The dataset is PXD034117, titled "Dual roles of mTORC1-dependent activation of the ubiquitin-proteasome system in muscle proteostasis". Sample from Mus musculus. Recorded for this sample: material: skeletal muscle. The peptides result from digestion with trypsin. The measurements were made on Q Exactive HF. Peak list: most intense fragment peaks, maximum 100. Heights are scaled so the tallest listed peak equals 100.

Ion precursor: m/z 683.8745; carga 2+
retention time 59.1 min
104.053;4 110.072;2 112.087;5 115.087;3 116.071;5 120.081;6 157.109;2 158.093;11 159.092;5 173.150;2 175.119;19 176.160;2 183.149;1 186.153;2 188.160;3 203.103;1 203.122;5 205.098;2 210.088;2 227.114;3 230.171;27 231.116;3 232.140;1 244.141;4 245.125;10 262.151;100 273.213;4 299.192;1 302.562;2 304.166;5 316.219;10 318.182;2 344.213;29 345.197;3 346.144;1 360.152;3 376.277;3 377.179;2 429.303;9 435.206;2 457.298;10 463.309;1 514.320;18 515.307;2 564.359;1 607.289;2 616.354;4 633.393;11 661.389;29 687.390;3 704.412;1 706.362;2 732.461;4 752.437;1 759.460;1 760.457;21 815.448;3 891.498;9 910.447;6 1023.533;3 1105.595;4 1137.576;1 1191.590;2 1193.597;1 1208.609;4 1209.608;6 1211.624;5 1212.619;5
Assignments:
104.053,imm. M
112.087,imm. R-NH3
120.081,imm. F
157.109,y1-H2O
158.093,y1-NH3
175.119,y1
203.122,int. VM-CO
205.098,int. GF
230.171,whole tag
231.116,int. VM
244.141,y2-H2O
245.125,y2-NH3
262.151,y2
304.166,int. GFV
316.219,a1
318.182,int. IGF
344.213,b1
346.144,int. MVD
360.152,y3-NH3
377.179,y3
429.303,a2
435.206,int. GFVM
457.298,b2
514.320,b3
607.289,y5
633.393,a4
661.389,b4
706.362,y6
732.461,a5
760.457,b5
891.498,b6
910.447,y8
1023.533,y9
1105.595,b8
Plausible peptides:
1. (+229.16)-NIGFVMVDSR, secure, 99%
Modifications: a TMT 6/10/11-plex tag on the N-terminus
Chemical formula: C57[13C]4H100N15[15N]O17S
Theoretical neutral mass: 1365.7278 Da
Protein: Calsequestrin-2 (Casq2, O09161)
Residues: 88-97
Order not fixed by the main ion series: none
Another precursor seems to contribute: (+229.16)-DVATAQWSPLSTTSK(+229.16), 3+, precursor 684.05. Ions: y1 376.277, y2 463.309, b3 515.307, y3 564.359, b4 616.354, b5 687.390, y5 752.437, b6 815.448